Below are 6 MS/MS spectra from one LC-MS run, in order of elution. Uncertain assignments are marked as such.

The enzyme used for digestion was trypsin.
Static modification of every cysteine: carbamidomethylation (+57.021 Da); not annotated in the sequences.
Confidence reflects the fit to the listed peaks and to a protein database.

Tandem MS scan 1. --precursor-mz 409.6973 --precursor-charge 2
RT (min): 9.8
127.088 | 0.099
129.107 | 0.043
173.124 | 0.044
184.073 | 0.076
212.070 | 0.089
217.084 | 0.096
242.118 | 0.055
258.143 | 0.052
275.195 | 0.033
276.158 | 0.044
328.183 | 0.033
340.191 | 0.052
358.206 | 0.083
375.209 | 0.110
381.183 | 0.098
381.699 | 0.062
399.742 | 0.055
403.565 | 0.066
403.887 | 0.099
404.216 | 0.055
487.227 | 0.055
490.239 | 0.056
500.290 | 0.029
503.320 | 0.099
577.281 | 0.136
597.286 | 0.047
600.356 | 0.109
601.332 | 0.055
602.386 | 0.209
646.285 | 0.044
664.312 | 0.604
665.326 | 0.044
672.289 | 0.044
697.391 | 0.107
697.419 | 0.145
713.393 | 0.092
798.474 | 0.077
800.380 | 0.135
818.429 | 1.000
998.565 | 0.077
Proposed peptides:
1. GPSSDVEK | 95%
Mods: none
Calculated mass: 817.3818 Da
Mass error: -2.1 ppm
Share of listed intensity explained: 30%
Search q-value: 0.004
Observed mass: 817.380 Da
Residues whose order the peaks leave open: D5-V6
Fragment matches:
127.088 | 0.099 a2
129.107 | 0.043 ?
173.124 | 0.044 ?
184.073 | 0.076 ?
212.070 | 0.089 ?
217.084 | 0.096 ?
242.118 | 0.055 b3
258.143 | 0.052 y2-H2O
275.195 | 0.033 ?
276.158 | 0.044 y2
328.183 | 0.033 ?
340.191 | 0.052 ?
358.206 | 0.083 y3-NH3
375.209 | 0.110 ?
381.183 | 0.098 y7^2+
381.699 | 0.062 ?
399.742 | 0.055 ?
403.565 | 0.066 ?
403.887 | 0.099 ?
404.216 | 0.055 ?
487.227 | 0.055 ?
490.239 | 0.056 y4
500.290 | 0.029 ?
503.320 | 0.099 ?
577.281 | 0.136 y5
597.286 | 0.047 ?
600.356 | 0.109 ?
601.332 | 0.055 ?
602.386 | 0.209 ?
646.285 | 0.044 y6-H2O
664.312 | 0.604 y6
665.326 | 0.044 y6 iso1
672.289 | 0.044 b7
697.391 | 0.107 ?
697.419 | 0.145 ?
713.393 | 0.092 ?
798.474 | 0.077 ?
800.380 | 0.135 ?
818.429 | 1.000 ?
998.565 | 0.077 ?

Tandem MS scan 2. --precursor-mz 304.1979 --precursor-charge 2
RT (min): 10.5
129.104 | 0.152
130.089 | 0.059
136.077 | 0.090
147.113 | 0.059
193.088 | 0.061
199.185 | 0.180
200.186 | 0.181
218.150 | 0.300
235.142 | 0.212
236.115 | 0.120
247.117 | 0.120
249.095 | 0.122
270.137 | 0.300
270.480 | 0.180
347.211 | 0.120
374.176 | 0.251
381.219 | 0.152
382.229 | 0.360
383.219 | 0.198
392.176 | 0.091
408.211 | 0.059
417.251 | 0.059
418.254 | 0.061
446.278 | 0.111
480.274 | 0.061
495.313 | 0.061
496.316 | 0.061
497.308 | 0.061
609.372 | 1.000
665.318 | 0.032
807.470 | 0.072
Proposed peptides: not identified
Observed mass: 606.381 Da

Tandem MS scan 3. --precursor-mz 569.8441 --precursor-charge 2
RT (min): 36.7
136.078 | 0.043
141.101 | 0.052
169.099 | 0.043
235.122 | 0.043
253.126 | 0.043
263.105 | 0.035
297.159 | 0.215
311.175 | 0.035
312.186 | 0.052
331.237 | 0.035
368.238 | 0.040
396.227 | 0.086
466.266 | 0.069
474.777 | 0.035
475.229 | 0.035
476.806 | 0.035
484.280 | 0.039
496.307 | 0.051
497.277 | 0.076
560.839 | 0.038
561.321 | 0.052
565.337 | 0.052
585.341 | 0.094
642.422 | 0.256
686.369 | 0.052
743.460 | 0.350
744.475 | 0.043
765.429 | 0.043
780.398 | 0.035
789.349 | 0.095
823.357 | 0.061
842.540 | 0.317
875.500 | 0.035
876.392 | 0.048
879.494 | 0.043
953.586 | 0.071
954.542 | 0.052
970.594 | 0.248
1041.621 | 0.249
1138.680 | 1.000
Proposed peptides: not identified
Observed mass: 1137.674 Da

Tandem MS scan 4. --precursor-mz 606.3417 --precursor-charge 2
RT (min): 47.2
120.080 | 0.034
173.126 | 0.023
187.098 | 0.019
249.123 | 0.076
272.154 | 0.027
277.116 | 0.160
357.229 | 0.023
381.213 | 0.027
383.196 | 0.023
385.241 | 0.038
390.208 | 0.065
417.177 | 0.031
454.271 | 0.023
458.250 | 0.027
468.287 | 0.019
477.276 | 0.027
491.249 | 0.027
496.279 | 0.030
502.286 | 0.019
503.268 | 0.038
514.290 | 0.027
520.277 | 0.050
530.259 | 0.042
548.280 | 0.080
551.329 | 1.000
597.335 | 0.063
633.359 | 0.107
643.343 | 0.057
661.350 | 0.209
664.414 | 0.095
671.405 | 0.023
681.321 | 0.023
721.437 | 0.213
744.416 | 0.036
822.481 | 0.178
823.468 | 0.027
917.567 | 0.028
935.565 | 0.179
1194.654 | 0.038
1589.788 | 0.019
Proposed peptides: no peptide assigned
Observed mass: 1210.669 Da

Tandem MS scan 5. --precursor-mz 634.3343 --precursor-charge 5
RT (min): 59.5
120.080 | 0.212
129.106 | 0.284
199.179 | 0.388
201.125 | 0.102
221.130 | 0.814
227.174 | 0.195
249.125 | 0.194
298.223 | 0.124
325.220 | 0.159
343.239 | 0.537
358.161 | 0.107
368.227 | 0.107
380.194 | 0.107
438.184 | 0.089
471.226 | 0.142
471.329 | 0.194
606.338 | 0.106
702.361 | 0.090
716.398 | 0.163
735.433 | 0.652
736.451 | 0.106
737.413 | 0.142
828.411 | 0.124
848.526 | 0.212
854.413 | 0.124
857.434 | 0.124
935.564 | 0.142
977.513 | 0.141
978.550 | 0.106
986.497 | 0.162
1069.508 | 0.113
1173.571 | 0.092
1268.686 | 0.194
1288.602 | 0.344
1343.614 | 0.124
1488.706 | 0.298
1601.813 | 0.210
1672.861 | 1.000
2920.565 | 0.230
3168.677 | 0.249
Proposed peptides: unassigned
Observed mass: 3166.635 Da

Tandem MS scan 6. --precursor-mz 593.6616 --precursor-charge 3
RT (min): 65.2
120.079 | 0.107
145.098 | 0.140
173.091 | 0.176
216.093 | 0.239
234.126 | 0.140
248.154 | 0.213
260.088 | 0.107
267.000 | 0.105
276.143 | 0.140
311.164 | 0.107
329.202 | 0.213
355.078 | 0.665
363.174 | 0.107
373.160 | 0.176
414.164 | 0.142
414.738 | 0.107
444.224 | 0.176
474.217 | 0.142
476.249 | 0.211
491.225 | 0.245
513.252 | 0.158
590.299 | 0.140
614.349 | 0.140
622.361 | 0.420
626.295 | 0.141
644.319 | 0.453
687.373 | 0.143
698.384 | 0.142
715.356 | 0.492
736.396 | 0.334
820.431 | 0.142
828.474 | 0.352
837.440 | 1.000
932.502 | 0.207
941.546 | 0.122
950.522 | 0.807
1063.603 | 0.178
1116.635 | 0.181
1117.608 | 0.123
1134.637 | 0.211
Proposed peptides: unidentified
Observed mass: 1777.963 Da